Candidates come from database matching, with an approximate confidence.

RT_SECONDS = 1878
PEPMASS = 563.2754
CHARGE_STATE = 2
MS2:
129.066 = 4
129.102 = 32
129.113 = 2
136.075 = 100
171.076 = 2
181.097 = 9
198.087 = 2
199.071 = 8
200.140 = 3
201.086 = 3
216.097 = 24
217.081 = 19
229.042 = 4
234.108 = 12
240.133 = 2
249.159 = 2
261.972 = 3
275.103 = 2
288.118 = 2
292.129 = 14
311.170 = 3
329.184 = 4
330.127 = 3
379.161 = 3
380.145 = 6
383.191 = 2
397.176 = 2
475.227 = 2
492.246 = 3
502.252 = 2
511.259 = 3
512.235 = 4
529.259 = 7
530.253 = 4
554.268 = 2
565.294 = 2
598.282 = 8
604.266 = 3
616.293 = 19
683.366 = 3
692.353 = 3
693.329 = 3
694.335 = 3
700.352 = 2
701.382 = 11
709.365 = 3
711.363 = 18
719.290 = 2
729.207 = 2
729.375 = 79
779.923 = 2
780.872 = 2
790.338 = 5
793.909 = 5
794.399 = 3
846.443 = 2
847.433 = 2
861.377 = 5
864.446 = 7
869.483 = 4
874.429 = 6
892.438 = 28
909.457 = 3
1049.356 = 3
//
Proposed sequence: KAEAESLYQS
ID confidence: 0.99
Modified residues: none | Elemental formula: C48H76N12O19 | Calculated mass: 1124.5350 Da | Share of listed intensity explained: 74% | Cleavages seen: 6 of 9 | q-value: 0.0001 | Taxon: Homo sapiens | Measured neutral mass: 1124.536 Da
Explained peaks: 234.108 y2+ | 397.176 y3+ | 200.140 b2+ | 329.184 b3+ | 529.259 b5+ | 616.293 b6+ | 729.375 b7+ | 892.438 b8+ | 216.097 y2-H2O+ | 217.081 y2-NH3+ | 379.161 y3-H2O+ | 380.145 y3-NH3+ | 492.246 y4-H2O+ | 311.170 b3-H2O+ | 383.191 b4-NH3+ | 511.259 b5-H2O+ | 512.235 b5-NH3+ | 598.282 b6-H2O+ | 711.363 b7-H2O+ | 874.429 b8-H2O+ | 701.382 a7+ | 864.446 a8+ | 554.268 parent-H2O++ | 201.086 internal-AE | 288.118 internal-AES | 292.129 internal-YQ | 330.127 internal-EAE | 136.075 imm. Y

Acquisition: Source species: Homo sapiens. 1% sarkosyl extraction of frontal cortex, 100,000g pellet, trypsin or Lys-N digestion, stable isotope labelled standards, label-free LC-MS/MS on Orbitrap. The sample: material: frontal cortex; clinical group: Alzheimer's disease. Digestion enzyme: Lys-N. Instrument used: Orbitrap Eclipse. Fragmentation used: HCD.